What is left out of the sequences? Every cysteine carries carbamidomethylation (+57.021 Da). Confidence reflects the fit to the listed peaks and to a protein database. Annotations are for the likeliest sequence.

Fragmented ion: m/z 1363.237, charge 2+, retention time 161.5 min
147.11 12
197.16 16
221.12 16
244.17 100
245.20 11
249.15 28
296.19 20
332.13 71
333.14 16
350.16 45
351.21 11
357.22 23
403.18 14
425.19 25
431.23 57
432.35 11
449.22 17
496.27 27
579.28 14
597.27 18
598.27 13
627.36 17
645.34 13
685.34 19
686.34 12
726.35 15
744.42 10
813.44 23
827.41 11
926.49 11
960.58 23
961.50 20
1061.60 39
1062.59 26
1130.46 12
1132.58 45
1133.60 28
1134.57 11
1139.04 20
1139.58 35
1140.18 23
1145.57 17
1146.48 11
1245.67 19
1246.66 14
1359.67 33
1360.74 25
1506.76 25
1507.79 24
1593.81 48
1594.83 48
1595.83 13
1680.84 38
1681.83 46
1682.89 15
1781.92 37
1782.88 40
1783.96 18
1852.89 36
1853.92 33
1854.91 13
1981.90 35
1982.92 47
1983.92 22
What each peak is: y1 at 147.11; a2 at 221.12; y2 at 244.17; b2 at 249.15; b3-H2O at 332.13; b3 at 350.16; b3 iso1 at 351.21; y3 at 357.22; b4-H2O at 431.23; b4-H2O iso1 at 432.35; b4 at 449.22; b6-H2O at 627.36; b6 at 645.34; y6 at 685.34; b7-H2O at 726.35; b7 at 744.42; y7 at 813.44; b9-H2O at 926.49; y8 at 960.58; y9 at 1061.60; y9 iso1 at 1062.59; y10 or b11 at 1132.58; y21++ at 1139.58; y11 at 1245.67; y11 iso1 at 1246.66; y12 at 1359.67; y12 iso1 at 1360.74; y13 at 1506.76; y13 iso1 at 1507.79; y14 at 1593.81; y14 iso1 at 1594.83; y15 at 1680.84; y15 iso1 at 1681.83; y16 at 1781.92; y16 iso1 at 1782.88; y17 at 1852.89; y17 iso1 at 1853.92; y18 at 1981.90; y18 iso1 at 1982.92
Suggested sequence: TFTVPVVEATSSFNLATFQSQLIPK
Conf.: 0.90
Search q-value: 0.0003
Source protein: SH2 domain-containing protein 3C (Sh2d3c, Q9QZS8)
Protein's organism: Mus musculus
Observed mass: 2724.459 Da
Residues whose order the peaks leave open: T1-F2, P5-V6, L15-A16, S20-L22

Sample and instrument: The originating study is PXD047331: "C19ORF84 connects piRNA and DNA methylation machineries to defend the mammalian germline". The sample was prepared from Mus musculus. Cleavage enzyme: trypsin. Mass spectrometer Orbitrap Fusion Lumos, fragmentation HCD. Fragments were measured at unit resolution, so match them within 0.5 m/z.